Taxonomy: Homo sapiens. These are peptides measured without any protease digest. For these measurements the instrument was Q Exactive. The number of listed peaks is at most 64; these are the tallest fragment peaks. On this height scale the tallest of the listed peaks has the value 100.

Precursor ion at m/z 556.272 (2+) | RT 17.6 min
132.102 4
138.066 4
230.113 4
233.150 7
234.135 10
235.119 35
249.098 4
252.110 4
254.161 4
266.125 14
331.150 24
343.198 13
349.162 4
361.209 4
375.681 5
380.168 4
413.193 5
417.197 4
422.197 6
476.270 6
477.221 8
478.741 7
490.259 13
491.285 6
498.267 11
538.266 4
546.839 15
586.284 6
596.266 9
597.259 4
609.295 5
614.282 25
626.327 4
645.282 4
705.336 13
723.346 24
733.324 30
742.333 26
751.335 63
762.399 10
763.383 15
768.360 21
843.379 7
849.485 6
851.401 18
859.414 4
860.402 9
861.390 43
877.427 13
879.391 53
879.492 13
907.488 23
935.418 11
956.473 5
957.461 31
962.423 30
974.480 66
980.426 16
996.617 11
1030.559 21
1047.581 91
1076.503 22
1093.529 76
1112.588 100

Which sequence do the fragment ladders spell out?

The precursor, m/z 556.272 with charge state 2+, has neutral mass 1110.529 Da.

y ladder from the C-terminus, baseline water + proton = 19.018:
y1 132.102: +113.084 = L/I
y2 233.150: +101.048 = T
y3 361.209: +128.059 = Q
y4 498.267: +137.058 = H
y5 626.327: +128.060 = Q
y6 763.383: +137.056 = H
y7 877.427: +114.044 = N
y8 974.480: +97.053 = P
From the final y ion to the whole peptide (MH+): 137.06 = H

b series, N-terminal end first, starting from the mass of a proton (1.007):
b2 235.119: +234.112 = possibly A + Y, or F + S, or H + P
b3 349.162: +114.043 = N
b5 614.282: +265.120 = possibly H + Q
b6 751.335: +137.053 = H
b7 879.391: +128.056 = Q
Mass difference, last b ion to MH+ minus H2O: 214.14 = possibly L/I + T

The match is the peptide HPNHQHQTL. Its calculated mass is 1110.532 Da. These steps cannot tell L from I.

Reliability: secure
Annotation:
y1 132.102
int QT 230.113
y2 233.150
b2 235.119
int NH 252.110
int HQ 266.125
b3-H2O 331.150
y3-H2O 343.198
b3 349.162
y3 361.209
int NHQ 380.168
int PNHQ 477.221
y8-H2O 2+ 478.741
y4 498.267
a5 586.284
b5-H2O 596.266
b5-NH3 597.259
y5-NH3 609.295
b5 614.282
y5 626.327
a6 723.346
b6-H2O 733.324
int PNHQHQ 742.333
b6 751.335
y6 763.383
a7 851.401
y7-H2O 859.414
y7-NH3 860.402
b7-H2O 861.390
y7 877.427
b7 879.391
y8-H2O 956.473
y8-NH3 957.461
b8-H2O 962.423
y8 974.480